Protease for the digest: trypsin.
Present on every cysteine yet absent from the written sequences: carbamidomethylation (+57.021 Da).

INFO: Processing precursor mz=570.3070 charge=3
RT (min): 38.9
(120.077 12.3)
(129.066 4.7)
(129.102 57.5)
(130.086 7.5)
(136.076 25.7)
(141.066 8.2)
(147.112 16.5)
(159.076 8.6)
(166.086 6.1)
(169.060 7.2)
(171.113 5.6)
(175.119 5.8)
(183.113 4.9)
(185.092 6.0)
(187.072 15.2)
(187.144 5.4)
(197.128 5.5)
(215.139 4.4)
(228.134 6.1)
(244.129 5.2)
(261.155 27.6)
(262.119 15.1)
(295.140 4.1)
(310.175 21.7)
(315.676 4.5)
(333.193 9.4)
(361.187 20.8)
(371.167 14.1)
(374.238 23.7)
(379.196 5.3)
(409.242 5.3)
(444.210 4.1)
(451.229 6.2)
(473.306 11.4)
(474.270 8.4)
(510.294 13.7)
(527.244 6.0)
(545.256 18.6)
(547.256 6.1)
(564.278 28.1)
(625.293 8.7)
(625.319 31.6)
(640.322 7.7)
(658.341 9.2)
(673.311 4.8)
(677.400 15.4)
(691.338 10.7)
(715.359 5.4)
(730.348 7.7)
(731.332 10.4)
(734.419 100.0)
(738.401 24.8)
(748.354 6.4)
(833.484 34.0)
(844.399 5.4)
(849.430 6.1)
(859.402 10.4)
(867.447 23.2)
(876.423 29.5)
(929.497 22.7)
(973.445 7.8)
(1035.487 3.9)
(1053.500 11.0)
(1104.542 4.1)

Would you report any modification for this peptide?
No modifications to list.

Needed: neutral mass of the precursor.
The m/z less the proton mass (1.00728), all multiplied by 3, is 1707.899 Da.

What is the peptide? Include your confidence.
1) GQKYSPSQVGGFVLNK (confidence 99%)

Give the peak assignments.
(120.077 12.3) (?)
(129.066 4.7) (?)
(129.102 57.5) (y1-H2O)
(130.086 7.5) (y1-NH3)
(136.076 25.7) (imm. Y)
(141.066 8.2) (?)
(147.112 16.5) (y1)
(159.076 8.6) (?)
(166.086 6.1) (?)
(169.060 7.2) (b2-NH3)
(171.113 5.6) (?)
(175.119 5.8) (?)
(183.113 4.9) (?)
(185.092 6.0) (internal SP)
(187.072 15.2) (?)
(187.144 5.4) (?)
(197.128 5.5) (?)
(215.139 4.4) (?)
(228.134 6.1) (internal QV)
(244.129 5.2) (y2-NH3)
(261.155 27.6) (y2)
(262.119 15.1) (internal GGF)
(295.140 4.1) (?)
(310.175 21.7) (?)
(315.676 4.5) (?)
(333.193 9.4) (?)
(361.187 20.8) (internal VGGF)
(371.167 14.1) (?)
(374.238 23.7) (y3)
(379.196 5.3) (internal KYS)
(409.242 5.3) (?)
(444.210 4.1) (?)
(451.229 6.2) (?)
(473.306 11.4) (y4)
(474.270 8.4) (internal FVLN)
(510.294 13.7) (?)
(527.244 6.0) (?)
(545.256 18.6) (?)
(547.256 6.1) (b5-NH3)
(564.278 28.1) (b5)
(625.293 8.7) (?)
(625.319 31.6) (?)
(640.322 7.7) (?)
(658.341 9.2) (?)
(673.311 4.8) (?)
(677.400 15.4) (y6)
(691.338 10.7) (?)
(715.359 5.4) (?)
(730.348 7.7) (b7-H2O)
(731.332 10.4) (b7-NH3)
(734.419 100.0) (y7)
(738.401 24.8) (?)
(748.354 6.4) (b7)
(833.484 34.0) (y8)
(844.399 5.4) (?)
(849.430 6.1) (?)
(859.402 10.4) (b8-NH3)
(867.447 23.2) (?)
(876.423 29.5) (b8)
(929.497 22.7) (?)
(973.445 7.8) (?)
(1035.487 3.9) (?)
(1053.500 11.0) (?)
(1104.542 4.1) (?)